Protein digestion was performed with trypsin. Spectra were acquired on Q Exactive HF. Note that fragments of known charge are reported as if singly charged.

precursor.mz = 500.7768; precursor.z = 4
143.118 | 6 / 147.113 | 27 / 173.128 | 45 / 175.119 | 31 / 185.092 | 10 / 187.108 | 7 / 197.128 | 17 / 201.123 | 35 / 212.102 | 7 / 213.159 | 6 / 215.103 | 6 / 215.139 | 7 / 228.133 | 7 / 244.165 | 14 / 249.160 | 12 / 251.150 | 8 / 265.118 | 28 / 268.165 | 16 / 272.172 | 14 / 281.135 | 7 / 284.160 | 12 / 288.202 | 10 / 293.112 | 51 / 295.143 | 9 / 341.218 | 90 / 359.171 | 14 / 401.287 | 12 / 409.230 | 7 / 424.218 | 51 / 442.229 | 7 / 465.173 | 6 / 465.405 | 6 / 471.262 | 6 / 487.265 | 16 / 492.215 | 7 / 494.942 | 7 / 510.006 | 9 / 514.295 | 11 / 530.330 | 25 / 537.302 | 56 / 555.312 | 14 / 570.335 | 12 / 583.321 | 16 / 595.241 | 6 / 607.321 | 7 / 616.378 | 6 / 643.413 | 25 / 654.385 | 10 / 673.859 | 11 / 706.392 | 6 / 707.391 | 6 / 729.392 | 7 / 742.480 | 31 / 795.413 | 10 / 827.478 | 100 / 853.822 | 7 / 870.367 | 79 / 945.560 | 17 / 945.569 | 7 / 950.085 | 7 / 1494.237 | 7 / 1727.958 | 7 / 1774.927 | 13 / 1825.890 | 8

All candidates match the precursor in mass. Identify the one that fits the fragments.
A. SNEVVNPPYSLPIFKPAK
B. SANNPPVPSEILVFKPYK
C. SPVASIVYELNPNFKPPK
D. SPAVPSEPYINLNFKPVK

C
Matched b and y ion counts: 1 for A, 4 for B, 12 for C and 2 for D.

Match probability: 0.99
Labelled peaks: 147.113: y1 | 185.092: b2 | 244.165: y2 | 268.165: PVA internal | 284.160: b3 | 341.218: y3 | 359.171: PNF internal | 424.218: b5-H2O | 442.229: b5 | 471.262: y8 2+ | 487.265: PNFK internal | 537.302: b6-H2O | 555.312: b6 | 583.321: y10-H2O 2+ | 616.378: y5 | 654.385: b7 | 673.859: y11 2+ | 827.478: y7